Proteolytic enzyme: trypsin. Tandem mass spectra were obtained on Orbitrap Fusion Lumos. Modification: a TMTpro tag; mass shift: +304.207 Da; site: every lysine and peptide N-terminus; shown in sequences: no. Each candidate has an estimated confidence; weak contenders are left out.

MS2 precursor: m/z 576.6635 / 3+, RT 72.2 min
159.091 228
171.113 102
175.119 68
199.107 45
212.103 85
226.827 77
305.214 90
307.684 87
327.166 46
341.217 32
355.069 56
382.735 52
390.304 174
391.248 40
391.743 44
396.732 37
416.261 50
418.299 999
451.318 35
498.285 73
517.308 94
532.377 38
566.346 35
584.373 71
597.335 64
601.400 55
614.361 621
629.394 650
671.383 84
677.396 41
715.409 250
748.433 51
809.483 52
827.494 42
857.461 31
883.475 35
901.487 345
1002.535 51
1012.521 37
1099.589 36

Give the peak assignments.
175.119 = y1, 416.261 = y4, 517.308 = y5, 614.361 = y6, 307.684 = y6^2, 715.409 = y7, 901.487 = y8, 1002.535 = y9, 1099.589 = y10, 418.299 = b1, 629.394 = b3, 827.494 = b5, 597.335 = y6-NH3, 883.475 = y8-H2O, 809.483 = b5-H2O, 390.304 = a1, 601.400 = a3, 171.113 = internal GI, 199.107 = internal PT, 212.103 = internal PN, 327.166 = internal PTAG, 159.091 = immonium W, 305.214 = cleaved tag

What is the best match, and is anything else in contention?
#1 IPNPTWTPTAGIR (0.99)

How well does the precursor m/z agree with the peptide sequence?
Calculated m/z: 576.6636; error: -0.2 ppm.

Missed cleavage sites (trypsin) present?
Missed sites: 0.

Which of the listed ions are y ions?
y1, y4, y5, y6, y7, y8, y9 and y10.